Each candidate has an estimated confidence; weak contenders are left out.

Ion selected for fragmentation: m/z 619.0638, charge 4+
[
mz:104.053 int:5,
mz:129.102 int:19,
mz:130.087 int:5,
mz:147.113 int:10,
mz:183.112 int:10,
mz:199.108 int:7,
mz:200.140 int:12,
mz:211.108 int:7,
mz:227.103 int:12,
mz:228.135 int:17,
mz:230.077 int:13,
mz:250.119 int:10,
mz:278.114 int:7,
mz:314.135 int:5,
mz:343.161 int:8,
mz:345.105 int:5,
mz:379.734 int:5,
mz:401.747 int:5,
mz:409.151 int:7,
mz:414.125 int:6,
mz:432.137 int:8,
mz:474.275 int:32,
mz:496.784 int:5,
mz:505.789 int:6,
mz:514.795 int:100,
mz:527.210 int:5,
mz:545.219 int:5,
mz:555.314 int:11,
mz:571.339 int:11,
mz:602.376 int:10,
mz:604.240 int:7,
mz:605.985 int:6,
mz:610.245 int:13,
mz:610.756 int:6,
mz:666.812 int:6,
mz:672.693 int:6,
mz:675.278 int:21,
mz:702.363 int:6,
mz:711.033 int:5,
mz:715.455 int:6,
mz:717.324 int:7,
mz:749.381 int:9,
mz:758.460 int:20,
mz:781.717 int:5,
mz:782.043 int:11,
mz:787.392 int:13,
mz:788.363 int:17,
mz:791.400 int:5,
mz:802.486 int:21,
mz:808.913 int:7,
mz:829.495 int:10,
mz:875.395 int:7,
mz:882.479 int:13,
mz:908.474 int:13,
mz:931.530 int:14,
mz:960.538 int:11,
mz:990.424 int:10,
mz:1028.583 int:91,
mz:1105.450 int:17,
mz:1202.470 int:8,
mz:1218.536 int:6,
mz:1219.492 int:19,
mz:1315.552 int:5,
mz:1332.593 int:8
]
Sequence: INDDSIAKDMNDLPESLKPMVK
Posterior probability: 99%
Competing matches: none close
Modifications: none | Chemical formula: C105H177N27O37S2 | Calculated mass: 2472.2240 Da | Mass error: +0.8 ppm | Share of listed intensity explained: 65% | Source protein: ATP synthase subunit alpha (atpA, F0RHV5) | Organism: Cellulophaga lytica | Precursor neutral mass: 2472.226 Da | Order not fixed by the main ion series: A7-K8, D9-D12, P19-V21
Ions assigned:
514.795	y9++
1028.583	y9
474.275	y4
802.486	y7
129.102	y1-H2O
228.135	b2
931.530	y8
908.474	y16++
787.392	y21+++
230.077	internal-ND
227.103	internal-PE
200.140	a2
571.339	y10++
555.314	internal-PESLK
147.113	y1
602.376	y5
749.381	y20+++
432.137	internal-NDDS
343.161	b3
211.108	b2-NH3
199.108	internal-PE-CO
808.913	y14++
605.985	y16+++
672.693	y18+++
715.455	y6
505.789	y9-H2O++
314.135	internal-PES
527.210	b5-H2O
401.747	y7++
345.105	internal-NDD
130.087	y1-NH3
711.033	y19+++
1315.552	b12-NH3
104.053	imm(M)
545.219	b5

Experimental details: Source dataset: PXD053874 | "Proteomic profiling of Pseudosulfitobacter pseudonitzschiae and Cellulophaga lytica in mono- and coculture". The study covers Cellulophaga lytica and Pseudosulfitobacter pseudonitzschiae. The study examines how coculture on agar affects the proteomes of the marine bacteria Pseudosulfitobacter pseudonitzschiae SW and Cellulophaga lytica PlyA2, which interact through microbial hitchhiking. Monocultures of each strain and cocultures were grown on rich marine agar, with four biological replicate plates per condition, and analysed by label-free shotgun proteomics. Sample conditions: material: cells from agar colonies; medium: RMAR agar (1.2% agar). Peptides were produced with trypsin as the protease. The peptide ions were fragmented by HCD; the mass spectrometer was Orbitrap Exploris 480.